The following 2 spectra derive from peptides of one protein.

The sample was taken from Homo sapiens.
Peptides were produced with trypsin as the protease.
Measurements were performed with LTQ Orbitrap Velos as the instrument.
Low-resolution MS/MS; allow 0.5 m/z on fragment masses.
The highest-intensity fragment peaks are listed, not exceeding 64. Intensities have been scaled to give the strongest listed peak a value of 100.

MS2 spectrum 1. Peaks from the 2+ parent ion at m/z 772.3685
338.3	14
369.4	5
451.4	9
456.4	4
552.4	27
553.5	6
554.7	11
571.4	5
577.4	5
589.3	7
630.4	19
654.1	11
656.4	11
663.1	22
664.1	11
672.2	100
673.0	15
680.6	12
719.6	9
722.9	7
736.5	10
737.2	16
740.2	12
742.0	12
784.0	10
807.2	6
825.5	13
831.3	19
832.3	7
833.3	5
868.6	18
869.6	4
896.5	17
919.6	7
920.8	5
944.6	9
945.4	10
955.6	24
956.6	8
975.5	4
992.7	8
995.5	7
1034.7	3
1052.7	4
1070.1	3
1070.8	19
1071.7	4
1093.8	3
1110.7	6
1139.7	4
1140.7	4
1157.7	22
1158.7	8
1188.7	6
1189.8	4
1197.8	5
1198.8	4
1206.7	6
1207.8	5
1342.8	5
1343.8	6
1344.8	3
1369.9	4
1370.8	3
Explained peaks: y(2)+ 338.3, y(3)+ 451.4, y(4)+ 552.4, y(5)+ 680.6, y(7)+ 868.6, y(8)+ 955.6, y(9)+ 1070.8, y(10)+ 1157.7, y(11)+ 1343.8, y(11)++ 672.2, b(5)+ 589.3, b(9)+ 992.7, b(10)+ 1093.8, b(11)+ 1206.7, b(12)+ 1369.9, y(9)-H2O+ 1052.7, y(10)-H2O+ 1139.7, b(3)-H2O+ 369.4, b(4)-H2O+ 456.4, b(5)-H2O+ 571.4, b(9)-NH3+ 975.5, b(11)-H2O+ 1188.7, y(4)+ M+1 553.5, y(7)+ M+1 869.6, y(8)+ M+1 956.6, y(9)+ M+1 1071.7, y(10)+ M+1 1158.7, b(11)+ M+1 1207.8, y(11)+ M+1 1344.8, b(12)+ M+1 1370.8
Ranking:
* VTWSDSTSQTIYR, 0.90

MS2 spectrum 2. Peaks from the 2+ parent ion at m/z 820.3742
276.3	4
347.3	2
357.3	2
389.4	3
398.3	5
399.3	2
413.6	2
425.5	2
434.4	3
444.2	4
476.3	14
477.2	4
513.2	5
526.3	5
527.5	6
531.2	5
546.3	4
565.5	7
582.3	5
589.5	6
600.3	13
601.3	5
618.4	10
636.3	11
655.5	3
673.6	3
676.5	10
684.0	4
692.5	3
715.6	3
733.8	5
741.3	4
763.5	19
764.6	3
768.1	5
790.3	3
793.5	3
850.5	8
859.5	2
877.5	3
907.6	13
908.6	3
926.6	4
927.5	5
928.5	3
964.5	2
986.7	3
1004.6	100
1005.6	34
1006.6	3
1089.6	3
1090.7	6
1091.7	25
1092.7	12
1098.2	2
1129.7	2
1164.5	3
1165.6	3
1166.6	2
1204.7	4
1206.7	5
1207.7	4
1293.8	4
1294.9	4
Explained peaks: y(2)+ 276.3, y(3)+ 389.4, y(4)+ 476.3, y(5)+ 589.5, y(6)+ 676.5, y(7)+ 763.5, y(8)+ 850.5, y(9)+ 907.6, y(10)+ 1004.6, y(11)+ 1091.7, y(11)++ 546.3, y(12)+ 1206.7, y(13)+ 1293.8, b(4)+ 347.3, b(5)+ 434.4, b(7)+ 636.3, b(9)+ 790.3, b(10)+ 877.5, b(11)+ 964.5, b(13)+ 1164.5, y(10)-H2O+ 986.7, b(6)-H2O+ 531.2, b(7)-H2O+ 618.4, b(10)-H2O+ 859.5, y(4)+ M+1 477.2, y(7)+ M+1 764.6, y(9)+ M+1 908.6, y(10)+ M+1 1005.6, y(11)+ M+1 1092.7, y(12)+ M+1 1207.7, y(13)+ M+1 1294.9
Ranking:
* SSGDSDSPGSSSLSLTR, 0.99

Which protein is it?
SH3 and PX domain-containing protein 2A (SH3PXD2A, Q5TCZ1).

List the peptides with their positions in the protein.
VTWSDSTSQTIYR (30-42), SSGDSDSPGSSSLSLTR (638-654).

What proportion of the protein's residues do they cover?
Together they cover 30 out of 1133 residues (3%).